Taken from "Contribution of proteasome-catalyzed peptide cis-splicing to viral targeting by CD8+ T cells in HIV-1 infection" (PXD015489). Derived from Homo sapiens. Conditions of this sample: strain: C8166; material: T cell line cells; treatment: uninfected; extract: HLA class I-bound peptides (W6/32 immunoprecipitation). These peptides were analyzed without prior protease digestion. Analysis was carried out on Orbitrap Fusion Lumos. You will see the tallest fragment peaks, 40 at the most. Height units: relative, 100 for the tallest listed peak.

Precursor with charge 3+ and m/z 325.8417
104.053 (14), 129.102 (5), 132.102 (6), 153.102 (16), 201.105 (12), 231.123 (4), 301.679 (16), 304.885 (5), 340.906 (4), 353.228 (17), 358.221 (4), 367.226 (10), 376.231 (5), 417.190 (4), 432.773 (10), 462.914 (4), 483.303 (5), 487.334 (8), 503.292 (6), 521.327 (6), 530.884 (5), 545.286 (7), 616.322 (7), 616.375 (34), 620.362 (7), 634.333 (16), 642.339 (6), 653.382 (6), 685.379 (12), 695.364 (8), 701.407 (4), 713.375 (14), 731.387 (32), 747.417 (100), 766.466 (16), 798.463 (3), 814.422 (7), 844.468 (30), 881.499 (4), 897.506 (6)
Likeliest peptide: MPMERKAL 0.99
Modified residues: none; Monoisotopic mass: 974.5041 Da; Mass error: -0.9 ppm; Intensity explained: 49%; Backbone bonds with an ion: 5 of 7; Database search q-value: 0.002; Taxon: Homo sapiens; Measured neutral mass: 974.503 Da; Order not fixed by the main ion series: R5-A7
Fragment matches: y6 747.417, y5 616.375, y7 844.468, M immonium 104.053, internal PMERKA 713.375, a2 201.105, y4 487.334, internal MERK 545.286, y1 132.102, internal PMERK 642.339, internal MER 417.190